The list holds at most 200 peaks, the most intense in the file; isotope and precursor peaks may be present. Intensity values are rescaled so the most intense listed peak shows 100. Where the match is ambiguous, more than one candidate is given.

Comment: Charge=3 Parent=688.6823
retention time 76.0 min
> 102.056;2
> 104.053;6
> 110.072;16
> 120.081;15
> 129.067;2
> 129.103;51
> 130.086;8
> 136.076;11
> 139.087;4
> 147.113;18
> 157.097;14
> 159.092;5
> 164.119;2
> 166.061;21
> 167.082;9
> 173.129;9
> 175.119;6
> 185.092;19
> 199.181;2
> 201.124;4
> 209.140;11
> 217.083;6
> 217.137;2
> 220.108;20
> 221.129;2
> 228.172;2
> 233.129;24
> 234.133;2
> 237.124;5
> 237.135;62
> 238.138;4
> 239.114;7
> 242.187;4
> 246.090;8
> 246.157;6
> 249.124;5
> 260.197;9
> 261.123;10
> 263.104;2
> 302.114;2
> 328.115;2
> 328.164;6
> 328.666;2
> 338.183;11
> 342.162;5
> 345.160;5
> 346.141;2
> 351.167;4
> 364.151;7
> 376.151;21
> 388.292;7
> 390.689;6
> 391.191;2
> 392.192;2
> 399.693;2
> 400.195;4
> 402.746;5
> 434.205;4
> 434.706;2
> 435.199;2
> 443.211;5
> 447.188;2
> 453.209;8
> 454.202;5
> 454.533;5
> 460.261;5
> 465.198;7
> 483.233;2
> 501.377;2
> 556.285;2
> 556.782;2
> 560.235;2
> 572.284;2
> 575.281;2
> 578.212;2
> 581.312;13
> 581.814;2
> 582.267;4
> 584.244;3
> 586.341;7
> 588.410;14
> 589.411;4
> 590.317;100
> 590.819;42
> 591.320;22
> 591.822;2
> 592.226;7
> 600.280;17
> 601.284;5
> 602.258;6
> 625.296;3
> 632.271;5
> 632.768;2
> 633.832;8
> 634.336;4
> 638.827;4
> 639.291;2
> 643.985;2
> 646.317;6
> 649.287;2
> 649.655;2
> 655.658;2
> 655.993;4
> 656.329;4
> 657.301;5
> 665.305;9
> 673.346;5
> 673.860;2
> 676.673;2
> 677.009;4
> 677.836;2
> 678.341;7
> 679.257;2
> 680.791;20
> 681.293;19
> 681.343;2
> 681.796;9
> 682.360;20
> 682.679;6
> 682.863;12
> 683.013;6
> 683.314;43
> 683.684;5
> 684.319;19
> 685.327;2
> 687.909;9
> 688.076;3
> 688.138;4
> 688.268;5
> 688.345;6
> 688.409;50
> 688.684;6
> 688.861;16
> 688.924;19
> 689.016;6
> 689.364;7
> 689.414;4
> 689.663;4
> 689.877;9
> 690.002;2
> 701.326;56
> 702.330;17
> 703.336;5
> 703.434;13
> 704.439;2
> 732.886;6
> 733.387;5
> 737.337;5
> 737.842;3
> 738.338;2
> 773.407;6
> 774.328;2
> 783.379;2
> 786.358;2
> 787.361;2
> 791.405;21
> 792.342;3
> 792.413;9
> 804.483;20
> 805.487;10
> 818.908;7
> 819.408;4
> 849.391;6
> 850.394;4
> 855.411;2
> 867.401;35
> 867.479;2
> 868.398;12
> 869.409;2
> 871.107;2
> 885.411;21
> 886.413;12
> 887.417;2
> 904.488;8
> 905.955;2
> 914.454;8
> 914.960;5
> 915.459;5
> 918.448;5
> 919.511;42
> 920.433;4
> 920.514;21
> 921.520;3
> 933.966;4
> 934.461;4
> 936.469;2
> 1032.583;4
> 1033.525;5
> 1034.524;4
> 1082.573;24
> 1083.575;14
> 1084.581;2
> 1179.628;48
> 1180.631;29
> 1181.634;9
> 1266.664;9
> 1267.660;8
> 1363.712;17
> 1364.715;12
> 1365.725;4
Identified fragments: 147.11 (y1 +K), 260.20 (y2 +I), 388.29 (y3 +K), 501.38 (y4 +L), 588.41 (y5 +S), 703.43 (y6 +D), 804.48 (y7 +T), 402.75 (y7²⁺), 919.51 (y8 +D), 460.26 (y8²⁺), 1082.57 (y9 +Y), 1179.63 (y10 +P), 590.32 (y10²⁺), 1266.66 (y11 +S), 633.83 (y11²⁺), 1363.71 (y12 +P), 682.36 (y12²⁺), 732.89 (y13²⁺ +T), 914.45 (y16²⁺ +TDF), 655.66 (y17³⁺ +H), 237.14 (b2 +VH), 338.18 (b3 +T), 453.21 (b4 +D), 600.28 (b5 +F), 701.33 (b6 +T), 351.17 (b6²⁺), 399.69 (b7²⁺ +P), 885.41 (b8 +S), 443.21 (b8²⁺), 129.10 (y1-H2O), 130.09 (y1-NH3), 242.19 (y2-H2O), 581.31 (y10-H2O²⁺), 855.41 (y15-NH3²⁺), 435.20 (b4-H2O), 582.27 (b5-H2O), 683.31 (b6-H2O), 342.16 (b6-H2O²⁺), 390.69 (b7-H2O²⁺), 867.40 (b8-H2O), 434.21 (b8-H2O²⁺), 209.14 (a2), 572.28 (a5), 682.68 (prec-H2O³⁺), 688.68 (prec³⁺), 157.10 (int(PS-CO)), 167.08 (int(PS-H2O)), 173.13 (int(SL-CO)), 185.09 (int(PS)), 201.12 (int(SL)), 217.08 (int(TD)), 221.13 (int(FT-CO)), 233.13 (int(PY-CO)), 239.11 (int(HT)), 249.12 (int(FT)), 261.12 (int(PY)), 263.10 (int(DF)), 346.14 (int(TDF-H2O)), 364.15 (int(TDF)), 376.15 (int(PYD)), 465.20 (int(TDFT)), 560.24 (int(PSPYD)), 592.23 (int(PYDTD)), 679.26 (int(PYDTDS)), 110.07 (imm. H), 120.08 (imm. F), 136.08 (imm. Y), 234.13 (int(PY-CO) M+1), 238.14 (b2 M+1), 391.19 (b7-H2O²⁺ M+1), 434.71 (b8-H2O²⁺ M+1), 581.81 (y10-H2O²⁺ M+1), 589.41 (y5 M+1), 590.82 (y10²⁺ M+1), 591.32 (y10²⁺ M+2), 591.82 (y10²⁺ M+3), 601.28 (b5 M+1), 634.34 (y11²⁺ M+1), 682.86 (y12²⁺ M+1), 683.01 (prec-H2O³⁺ M+1), 684.32 (b6-H2O M+1), 685.33 (b6-H2O M+2), 689.02 (prec³⁺ M+1), 702.33 (b6 M+1), 703.34 (b6 M+2), 704.44 (y6 M+1), 733.39 (y13²⁺ M+1), 805.49 (y7 M+1), 868.40 (b8-H2O M+1), 869.41 (b8-H2O M+2), 886.41 (b8 M+1), 887.42 (b8 M+2), 914.96 (y16²⁺ M+1), 915.46 (y16²⁺ M+2), 920.51 (y8 M+1), 921.52 (y8 M+2), 1083.58 (y9 M+1), 1084.58 (y9 M+2), 1180.63 (y10 M+1), 1181.63 (y10 M+2), 1267.66 (y11 M+1), 1364.72 (y12 M+1), 1365.73 (y12 M+2)
Ranking:
  VHTDFTPSPYDTDSLKIK, probability 0.80
  VHTDFTPSPYDTDSLKLK, probability 0.20
Mass alone cannot separate the I and L versions.
Measured neutral mass: 2063.025 Da

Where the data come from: The sample under study is from Homo sapiens. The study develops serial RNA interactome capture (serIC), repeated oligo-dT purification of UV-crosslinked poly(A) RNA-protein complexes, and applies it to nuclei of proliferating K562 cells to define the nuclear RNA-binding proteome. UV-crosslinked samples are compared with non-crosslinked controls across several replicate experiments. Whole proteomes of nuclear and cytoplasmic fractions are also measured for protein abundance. Recorded for this sample: strain: K562; material: cytoplasmic fraction; extract: total protein; method: nanoLC-MS/MS Q Exactive Plus, data-dependent. The digest was prepared with trypsin. Precursors were fragmented using HCD.